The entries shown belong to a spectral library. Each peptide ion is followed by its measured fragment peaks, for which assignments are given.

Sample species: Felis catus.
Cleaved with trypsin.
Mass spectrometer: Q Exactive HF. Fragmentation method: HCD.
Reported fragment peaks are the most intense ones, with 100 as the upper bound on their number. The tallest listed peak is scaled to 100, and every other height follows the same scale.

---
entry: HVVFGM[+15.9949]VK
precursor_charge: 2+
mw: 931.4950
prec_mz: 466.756
data:
  - MZ: 69.071
    ab: 2
  - MZ: 70.066
    ab: 23
  - MZ: 72.082
    ab: 22
    assignment: "imm. V"
  - MZ: 74.061
    ab: 2
  - MZ: 83.061
    ab: 1
  - MZ: 84.045
    ab: 4
  - MZ: 84.082
    ab: 24
    assignment: "imm. K-NH3"
  - MZ: 86.097
    ab: 32
  - MZ: 88.040
    ab: 1
  - MZ: 101.071
    ab: 1
  - MZ: 102.055
    ab: 4
  - MZ: 110.072
    ab: 100
    assignment: "imm. H"
  - MZ: 120.081
    ab: 14
    assignment: "imm. F"
  - MZ: 129.102
    ab: 32
    assignment: "y1-H2O"
  - MZ: 130.066
    ab: 4
  - MZ: 130.086
    ab: 19
    assignment: "y1-NH3"
  - MZ: 136.076
    ab: 5
  - MZ: 138.066
    ab: 10
  - MZ: 147.113
    ab: 27
    assignment: "y1"
  - MZ: 159.092
    ab: 4
  - MZ: 159.114
    ab: 1
  - MZ: 164.118
    ab: 11
  - MZ: 166.061
    ab: 1
  - MZ: 175.120
    ab: 7
  - MZ: 192.113
    ab: 4
  - MZ: 199.179
    ab: 1
  - MZ: 203.065
    ab: 1
  - MZ: 205.064
    ab: 2
    assignment: "internal-GM[+15.9949]"
  - MZ: 209.140
    ab: 76
    assignment: "a2"
  - MZ: 219.150
    ab: 2
    assignment: "internal-VF-CO"
  - MZ: 227.102
    ab: 1
  - MZ: 237.135
    ab: 32
    assignment: "b2"
  - MZ: 240.134
    ab: 1
  - MZ: 246.182
    ab: 7
    assignment: "y2"
  - MZ: 247.111
    ab: 1
    assignment: "internal-M[+15.9949]V"
  - MZ: 247.142
    ab: 2
    assignment: "internal-VF"
  - MZ: 288.135
    ab: 3
  - MZ: 303.417
    ab: 2
  - MZ: 304.130
    ab: 1
    assignment: "internal-GM[+15.9949]V"
  - MZ: 304.165
    ab: 5
    assignment: "internal-VFG"
  - MZ: 318.192
    ab: 10
    assignment: "b3-H2O"
  - MZ: 322.186
    ab: 2
  - MZ: 323.649
    ab: 1
  - MZ: 325.239
    ab: 2
  - MZ: 329.220
    ab: 3
    assignment: "y3-CH4SO"
  - MZ: 336.203
    ab: 4
    assignment: "b3"
  - MZ: 347.702
    ab: 1
  - MZ: 352.131
    ab: 2
    assignment: "internal-FGM[+15.9949]"
  - MZ: 359.205
    ab: 1
  - MZ: 386.240
    ab: 7
    assignment: "y4-CH4SO"
  - MZ: 387.202
    ab: 5
  - MZ: 393.213
    ab: 2
    assignment: "y3"
  - MZ: 434.757
    ab: 9
    assignment: "precursor-CH4SO 2+"
  - MZ: 435.265
    ab: 2
  - MZ: 450.238
    ab: 3
    assignment: "y4"
  - MZ: 451.201
    ab: 6
    assignment: "internal-VFGM[+15.9949]"
  - MZ: 486.268
    ab: 1
  - MZ: 488.212
    ab: 1
  - MZ: 533.309
    ab: 9
    assignment: "y5-CH4SO"
  - MZ: 538.348
    ab: 1
  - MZ: 540.297
    ab: 7
    assignment: "b5"
  - MZ: 572.308
    ab: 1
  - MZ: 597.308
    ab: 6
    assignment: "y5"
  - MZ: 623.333
    ab: 2
    assignment: "b6-CH4SO"
  - MZ: 632.379
    ab: 20
    assignment: "y6-CH4SO"
  - MZ: 633.374
    ab: 5
  - MZ: 658.350
    ab: 1
  - MZ: 674.291
    ab: 3
  - MZ: 687.326
    ab: 1
    assignment: "b6"
  - MZ: 696.378
    ab: 9
    assignment: "y6"
  - MZ: 731.447
    ab: 9
    assignment: "y7-CH4SO"
  - MZ: 795.438
    ab: 1
    assignment: "y7"
Certainty: confident

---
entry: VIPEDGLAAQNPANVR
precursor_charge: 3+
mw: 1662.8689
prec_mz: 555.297
data:
  - MZ: 120.081
    ab: 9
  - MZ: 129.066
    ab: 4
  - MZ: 129.102
    ab: 14
  - MZ: 130.087
    ab: 8
  - MZ: 136.076
    ab: 3
  - MZ: 139.051
    ab: 2
  - MZ: 145.074
    ab: 2
  - MZ: 147.113
    ab: 12
  - MZ: 157.061
    ab: 2
  - MZ: 173.128
    ab: 2
  - MZ: 175.120
    ab: 17
    assignment: "y1"
  - MZ: 181.098
    ab: 4
  - MZ: 183.113
    ab: 5
  - MZ: 185.165
    ab: 34
    assignment: "a2"
  - MZ: 186.124
    ab: 2
  - MZ: 187.144
    ab: 3
  - MZ: 197.129
    ab: 4
  - MZ: 199.109
    ab: 14
  - MZ: 199.180
    ab: 3
  - MZ: 200.104
    ab: 4
  - MZ: 200.140
    ab: 3
  - MZ: 201.123
    ab: 8
  - MZ: 204.135
    ab: 3
  - MZ: 207.950
    ab: 2
  - MZ: 211.108
    ab: 69
  - MZ: 213.159
    ab: 8
    assignment: "b2"
  - MZ: 214.083
    ab: 11
  - MZ: 216.134
    ab: 4
  - MZ: 219.965
    ab: 2
  - MZ: 225.124
    ab: 4
  - MZ: 227.103
    ab: 13
  - MZ: 228.135
    ab: 61
  - MZ: 229.119
    ab: 39
  - MZ: 243.109
    ab: 3
  - MZ: 245.244
    ab: 2
  - MZ: 246.145
    ab: 25
  - MZ: 274.189
    ab: 3
    assignment: "y2"
  - MZ: 278.664
    ab: 15
    assignment: "y5 2+"
  - MZ: 286.139
    ab: 4
  - MZ: 292.137
    ab: 2
  - MZ: 294.145
    ab: 2
  - MZ: 312.156
    ab: 31
  - MZ: 314.104
    ab: 2
  - MZ: 318.659
    ab: 10
  - MZ: 320.063
    ab: 2
  - MZ: 327.203
    ab: 9
  - MZ: 328.138
    ab: 2
  - MZ: 332.192
    ab: 2
  - MZ: 339.167
    ab: 10
  - MZ: 342.131
    ab: 14
  - MZ: 357.177
    ab: 100
  - MZ: 363.167
    ab: 29
  - MZ: 381.177
    ab: 17
  - MZ: 388.232
    ab: 4
    assignment: "y3"
  - MZ: 399.150
    ab: 4
  - MZ: 410.205
    ab: 3
  - MZ: 420.187
    ab: 9
  - MZ: 438.200
    ab: 31
  - MZ: 456.249
    ab: 17
  - MZ: 459.268
    ab: 9
    assignment: "y4"
  - MZ: 484.242
    ab: 16
  - MZ: 495.256
    ab: 8
  - MZ: 512.236
    ab: 8
  - MZ: 539.294
    ab: 3
    assignment: "y5-NH3"
  - MZ: 549.566
    ab: 2
  - MZ: 583.274
    ab: 14
  - MZ: 654.317
    ab: 2
  - MZ: 670.364
    ab: 20
    assignment: "y6"
  - MZ: 671.358
    ab: 3
  - MZ: 781.400
    ab: 3
    assignment: "y7-NH3"
  - MZ: 798.414
    ab: 4
    assignment: "y7"
  - MZ: 869.459
    ab: 4
    assignment: "y8"
  - MZ: 909.446
    ab: 8
  - MZ: 940.488
    ab: 8
    assignment: "y9"
  - MZ: 940.749
    ab: 2
Certainty: confident